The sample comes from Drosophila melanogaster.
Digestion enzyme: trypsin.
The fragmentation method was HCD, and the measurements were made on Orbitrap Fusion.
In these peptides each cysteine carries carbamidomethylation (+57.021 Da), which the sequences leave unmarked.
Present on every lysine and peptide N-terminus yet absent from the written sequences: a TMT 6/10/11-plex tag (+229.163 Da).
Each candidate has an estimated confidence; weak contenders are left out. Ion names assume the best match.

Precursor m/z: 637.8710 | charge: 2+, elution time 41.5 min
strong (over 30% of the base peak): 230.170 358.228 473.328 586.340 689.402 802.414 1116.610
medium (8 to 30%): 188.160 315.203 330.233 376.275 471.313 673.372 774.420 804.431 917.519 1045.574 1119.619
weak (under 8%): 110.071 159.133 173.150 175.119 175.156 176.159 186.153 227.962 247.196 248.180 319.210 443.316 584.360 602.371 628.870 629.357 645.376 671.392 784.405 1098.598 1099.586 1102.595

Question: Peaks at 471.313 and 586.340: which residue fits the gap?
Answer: They sit 115.027 apart, and that matches aspartate (D) (residue mass 115.027).

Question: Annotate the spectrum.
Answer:
* 376.275 = y1 +K
* 473.328 = y2 +P
* 602.371 = y3 +E
* 689.402 = y4 +S
* 804.431 = y5 +D
* 917.519 = y6 +L
* 358.228 = b1 +Q
* 471.313 = b2 +L
* 586.340 = b3 +D
* 673.372 = b4 +S
* 802.414 = b5 +E
* 584.360 = y3-18
* 671.392 = y4-18
* 784.405 = b5-18
* 330.233 = a1
* 443.316 = a2
* 645.376 = a4
* 774.420 = a5
* 628.870 = precursor-18^2
* 629.357 = precursor-17^2
* 230.170 = intact tag

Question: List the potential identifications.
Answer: QLDSEPK
How sure: near certain